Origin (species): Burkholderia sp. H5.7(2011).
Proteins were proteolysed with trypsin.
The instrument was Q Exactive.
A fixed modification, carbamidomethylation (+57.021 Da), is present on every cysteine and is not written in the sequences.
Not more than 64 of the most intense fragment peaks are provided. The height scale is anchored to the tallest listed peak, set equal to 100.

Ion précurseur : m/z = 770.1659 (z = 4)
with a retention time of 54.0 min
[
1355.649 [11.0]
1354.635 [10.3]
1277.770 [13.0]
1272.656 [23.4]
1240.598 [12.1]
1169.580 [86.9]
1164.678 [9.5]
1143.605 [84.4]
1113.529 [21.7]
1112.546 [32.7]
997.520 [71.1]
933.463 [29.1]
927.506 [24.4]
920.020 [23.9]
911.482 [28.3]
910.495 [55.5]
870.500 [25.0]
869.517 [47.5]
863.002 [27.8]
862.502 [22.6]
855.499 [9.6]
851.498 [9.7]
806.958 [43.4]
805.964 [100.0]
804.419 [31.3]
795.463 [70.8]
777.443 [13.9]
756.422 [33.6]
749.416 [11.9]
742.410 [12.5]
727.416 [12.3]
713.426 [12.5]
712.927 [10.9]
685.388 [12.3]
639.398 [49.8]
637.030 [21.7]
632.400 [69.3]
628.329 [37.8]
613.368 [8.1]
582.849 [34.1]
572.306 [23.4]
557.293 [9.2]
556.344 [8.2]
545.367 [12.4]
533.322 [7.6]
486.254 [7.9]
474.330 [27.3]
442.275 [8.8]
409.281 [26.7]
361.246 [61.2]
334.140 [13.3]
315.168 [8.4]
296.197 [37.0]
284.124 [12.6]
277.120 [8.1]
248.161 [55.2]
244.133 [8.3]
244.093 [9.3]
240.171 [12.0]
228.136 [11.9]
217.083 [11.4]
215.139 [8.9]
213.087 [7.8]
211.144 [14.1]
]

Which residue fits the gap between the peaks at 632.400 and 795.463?
Peak-to-peak difference 163.063; matches tyrosine (Y), residue mass 163.063.

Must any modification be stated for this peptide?
Modifications to report: none.

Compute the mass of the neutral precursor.
Using (m/z − 1.00728) × 4, the mass is 3076.634 Da.

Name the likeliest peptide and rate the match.
KDLEAAKIPVVLFEGINAGDSDYSAIITK
Certainty: 0.99

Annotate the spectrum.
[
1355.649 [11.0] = y13 iso1
1354.635 [10.3] = y13
1277.770 [13.0] = b12
1272.656 [23.4] = unassigned
1240.598 [12.1] = y12
1169.580 [86.9] = y11
1164.678 [9.5] = b11
1143.605 [84.4] = unassigned
1113.529 [21.7] = unassigned
1112.546 [32.7] = y10
997.520 [71.1] = y9
933.463 [29.1] = unassigned
927.506 [24.4] = unassigned
920.020 [23.9] = unassigned
911.482 [28.3] = unassigned
910.495 [55.5] = y8
870.500 [25.0] = unassigned
869.517 [47.5] = b8
863.002 [27.8] = b16²⁺ iso1
862.502 [22.6] = b16²⁺
855.499 [9.6] = unassigned
851.498 [9.7] = b8-H2O
806.958 [43.4] = unassigned
805.964 [100.0] = b15²⁺
804.419 [31.3] = unassigned
795.463 [70.8] = y7
777.443 [13.9] = b14²⁺
756.422 [33.6] = b7
749.416 [11.9] = unassigned
742.410 [12.5] = unassigned
727.416 [12.3] = unassigned
713.426 [12.5] = b13²⁺ iso1
712.927 [10.9] = b13²⁺
685.388 [12.3] = internal PVVLFE
639.398 [49.8] = b12²⁺
637.030 [21.7] = b18³⁺
632.400 [69.3] = y6
628.329 [37.8] = b6
613.368 [8.1] = unassigned
582.849 [34.1] = b11²⁺
572.306 [23.4] = unassigned
557.293 [9.2] = b5
556.344 [8.2] = unassigned
545.367 [12.4] = y5
533.322 [7.6] = b10²⁺
486.254 [7.9] = b4
474.330 [27.3] = y4
442.275 [8.8] = unassigned
409.281 [26.7] = internal IPVV
361.246 [61.2] = y3
334.140 [13.3] = internal FEG
315.168 [8.4] = unassigned
296.197 [37.0] = internal PVV
284.124 [12.6] = unassigned
277.120 [8.1] = internal FE
248.161 [55.2] = y2
244.133 [8.3] = b2
244.093 [9.3] = internal AGD
240.171 [12.0] = unassigned
228.136 [11.9] = internal IN
217.083 [11.4] = unassigned
215.139 [8.9] = internal IT
213.087 [7.8] = unassigned
211.144 [14.1] = internal IP
]

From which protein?
Branched-chain amino acid ABC transporter substrate-binding protein (C5615_24070, A0A2S8IKI6, Burkholderia cepacia), residues 186 to 214 (other genes whose proteins hold it: 7).

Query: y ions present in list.
y2, y3, y4, y5, y6, y7, y8, y9, y10, y11, y12 and y13.

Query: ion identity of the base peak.
That peak, m/z 805.964, is b15²⁺: the first 15 residues (KDLEAAKIPVVLFEG), charge 2+.